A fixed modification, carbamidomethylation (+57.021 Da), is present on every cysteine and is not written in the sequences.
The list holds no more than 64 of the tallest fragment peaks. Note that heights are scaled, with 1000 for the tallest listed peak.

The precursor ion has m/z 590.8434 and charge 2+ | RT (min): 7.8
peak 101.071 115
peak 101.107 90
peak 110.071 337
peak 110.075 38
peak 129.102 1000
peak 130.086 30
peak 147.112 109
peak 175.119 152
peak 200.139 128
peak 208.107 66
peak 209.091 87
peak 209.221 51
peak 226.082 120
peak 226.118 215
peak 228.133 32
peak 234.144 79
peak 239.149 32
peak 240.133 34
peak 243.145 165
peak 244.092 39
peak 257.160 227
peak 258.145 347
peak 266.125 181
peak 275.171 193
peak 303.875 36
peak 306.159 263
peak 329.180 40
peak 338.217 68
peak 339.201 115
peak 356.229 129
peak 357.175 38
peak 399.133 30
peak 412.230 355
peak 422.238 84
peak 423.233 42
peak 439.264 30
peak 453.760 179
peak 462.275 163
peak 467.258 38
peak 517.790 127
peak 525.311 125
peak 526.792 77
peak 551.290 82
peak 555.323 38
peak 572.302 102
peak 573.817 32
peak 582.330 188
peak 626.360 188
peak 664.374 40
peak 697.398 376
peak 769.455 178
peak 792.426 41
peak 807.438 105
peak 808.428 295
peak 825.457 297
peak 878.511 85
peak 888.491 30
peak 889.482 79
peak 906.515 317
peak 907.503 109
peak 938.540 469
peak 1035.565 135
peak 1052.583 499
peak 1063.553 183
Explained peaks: {"101.071": "immonium Q", "101.107": "a1+", "110.071": "immonium H", "129.102": "y1-H2O+", "130.086": "y1-NH3+", "147.112": "y1+", "200.139": "internal NI-CO", "226.118": "b2-NH3+", "228.133": "internal NI", "243.145": "b2+", "257.160": "y2-H2O+", "258.145": "y2-NH3+", "266.125": "internal HQ", "275.171": "y2+", "338.217": "b3-H2O+", "339.201": "b3-NH3+", "356.229": "b3+", "412.230": "y3+", "423.233": "internal ATLH", "453.760": "b8++", "467.258": "b4-NH3+", "517.790": "b9++", "525.311": "y4+", "526.792": "y9++", "555.323": "b5+", "582.330": "precursor-NH3++", "626.360": "y5+", "697.398": "y6+", "769.455": "b7+", "807.438": "y7-H2O+", "808.428": "y7-NH3+", "825.457": "y7+", "889.482": "b8-NH3+", "906.515": "b8+", "938.540": "y8+", "1035.565": "y9-NH3+", "1052.583": "y9+"}
Top candidate: KNIQATLHQK [confident]
Modifications: none | Molecular formula: C51H89N17O15 | Theoretical neutral mass: 1179.6724 Da | Error: -0.1 ppm | Intensity explained: 78% | Backbone bonds with an ion: 9 of 9 | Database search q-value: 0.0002 | Species: Homo sapiens | Residues whose order the peaks leave open: none

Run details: organism=Homo sapiens. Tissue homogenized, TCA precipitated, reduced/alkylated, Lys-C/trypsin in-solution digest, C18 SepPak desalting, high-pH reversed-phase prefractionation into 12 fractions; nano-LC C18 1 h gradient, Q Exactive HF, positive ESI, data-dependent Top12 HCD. Proteins were proteolysed with trypsin. Frag. method: HCD.